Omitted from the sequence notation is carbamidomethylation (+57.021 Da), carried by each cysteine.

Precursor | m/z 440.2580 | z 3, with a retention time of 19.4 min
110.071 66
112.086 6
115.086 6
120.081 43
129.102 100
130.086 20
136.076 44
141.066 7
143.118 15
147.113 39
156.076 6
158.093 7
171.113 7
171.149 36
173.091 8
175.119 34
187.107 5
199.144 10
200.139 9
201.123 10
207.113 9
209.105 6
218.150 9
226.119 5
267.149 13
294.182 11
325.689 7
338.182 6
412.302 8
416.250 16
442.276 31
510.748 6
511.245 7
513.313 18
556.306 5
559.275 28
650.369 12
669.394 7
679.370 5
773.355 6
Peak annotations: y1 (175.119); y4 (442.276); y5 (513.313); y6 (650.369); y6++ (325.689); b6 (556.306); b7 (669.394); y1-NH3 (158.093); imm H (110.071); imm R-NH3 (112.086)
Top candidate: ADKAGIIHAPIGR, probability 0.90
Share of listed intensity explained: 28% | Backbone bonds with an ion: 5 of 12 | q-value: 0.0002 | Measured neutral mass: 1317.752 Da | Residues the ladder does not order: A1-I6, P10-G12

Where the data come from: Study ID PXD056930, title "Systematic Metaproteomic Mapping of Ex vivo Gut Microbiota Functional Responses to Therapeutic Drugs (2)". Sample details: organism: human gut metagenome; material: feces (ex vivo cultured gut microbiota). Peptides were produced with trypsin as the protease. Spectra were acquired by HCD fragmentation; the instrument was Orbitrap Exploris 480.